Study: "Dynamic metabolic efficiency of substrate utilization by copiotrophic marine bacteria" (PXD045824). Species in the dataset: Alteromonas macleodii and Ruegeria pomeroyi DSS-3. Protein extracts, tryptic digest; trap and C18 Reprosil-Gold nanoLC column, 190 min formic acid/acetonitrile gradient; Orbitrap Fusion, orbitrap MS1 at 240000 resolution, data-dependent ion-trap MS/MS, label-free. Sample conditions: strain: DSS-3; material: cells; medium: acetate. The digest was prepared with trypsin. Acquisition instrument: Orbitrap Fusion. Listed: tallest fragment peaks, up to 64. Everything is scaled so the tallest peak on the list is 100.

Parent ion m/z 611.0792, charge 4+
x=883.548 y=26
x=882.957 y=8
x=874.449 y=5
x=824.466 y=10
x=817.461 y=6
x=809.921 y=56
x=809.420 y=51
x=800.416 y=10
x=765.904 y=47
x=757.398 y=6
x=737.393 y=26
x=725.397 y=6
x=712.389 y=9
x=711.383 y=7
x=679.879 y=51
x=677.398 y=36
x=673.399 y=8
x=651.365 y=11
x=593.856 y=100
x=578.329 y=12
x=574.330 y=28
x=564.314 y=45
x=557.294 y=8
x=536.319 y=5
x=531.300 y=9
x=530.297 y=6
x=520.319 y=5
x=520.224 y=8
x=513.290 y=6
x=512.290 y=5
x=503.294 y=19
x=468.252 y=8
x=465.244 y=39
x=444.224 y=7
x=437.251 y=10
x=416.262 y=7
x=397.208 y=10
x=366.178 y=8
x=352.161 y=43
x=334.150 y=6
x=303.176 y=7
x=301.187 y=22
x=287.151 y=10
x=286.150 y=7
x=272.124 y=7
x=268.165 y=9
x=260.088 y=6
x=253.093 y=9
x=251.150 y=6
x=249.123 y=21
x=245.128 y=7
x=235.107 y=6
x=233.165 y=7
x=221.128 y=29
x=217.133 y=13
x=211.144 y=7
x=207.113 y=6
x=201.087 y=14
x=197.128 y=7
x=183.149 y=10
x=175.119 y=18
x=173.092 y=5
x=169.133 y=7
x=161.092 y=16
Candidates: {"VDHIVLFSGDGDFRPLVASLQR": "firm"}
Modifications: none | Chemical formula: C110H173N31O32 | Explained intensity: 70% | Bond coverage: 17 of 21 | Taxon: Ruegeria pomeroyi | Observed mass: 2440.288 Da
Matched peaks: y1+ 175.119, int. PL-CO 183.149, int. FS-CO 207.113, int. PL 211.144, int. FS 235.107, int. HI 251.150, int. DH 253.093, int. SGD 260.088, y2-NH3+ 286.150, y2+ 303.176, b3-H2O+ 334.150, b3+ 352.161, int. DHI 366.178, y3+ 416.262, a4+ 437.251, b4+ 465.244, y4+ 503.294, y9++ 520.319, a5+ 536.319, b5+ 564.314, y5+ 574.330, y10++ 593.856, y11++ 651.365, y6+ 673.399, b6+ 677.398, y12++ 679.879, y13++ 737.393, y14-NH3++ 757.398, y14++ 765.904, y15-H2O++ 800.416, y15++ 809.420, y15++ 13C 809.921, b7+ 824.466, y16-NH3++ 874.449, y16++ 882.957